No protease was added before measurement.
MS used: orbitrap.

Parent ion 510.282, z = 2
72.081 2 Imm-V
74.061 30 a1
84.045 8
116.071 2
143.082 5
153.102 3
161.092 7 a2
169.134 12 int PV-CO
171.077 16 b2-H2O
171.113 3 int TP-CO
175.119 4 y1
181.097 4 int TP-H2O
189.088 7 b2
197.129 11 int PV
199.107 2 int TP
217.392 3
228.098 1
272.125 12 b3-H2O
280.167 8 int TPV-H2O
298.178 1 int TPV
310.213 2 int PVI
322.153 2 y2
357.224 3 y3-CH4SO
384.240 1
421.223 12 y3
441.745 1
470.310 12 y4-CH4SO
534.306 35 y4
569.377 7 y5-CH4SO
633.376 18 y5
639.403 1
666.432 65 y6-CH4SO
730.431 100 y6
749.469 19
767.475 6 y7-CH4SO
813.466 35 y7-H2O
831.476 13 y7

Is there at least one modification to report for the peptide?
Yep: oxidation on M8.

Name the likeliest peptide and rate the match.
TSTPVIVM[+15.9949]R
Confidence: confident
Alternative assignments: -

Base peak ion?
The ion y6 accounts for m/z 730.431: the last 6 residues (PVIVMR), charge 1+.

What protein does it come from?
PAS domain-containing serine/threonine-protein kinase (PASK, Q96RG2), residues 872 to 880.

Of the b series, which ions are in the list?
b2.

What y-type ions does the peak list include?
y1, y2, y3, y4, y5, y6 and y7.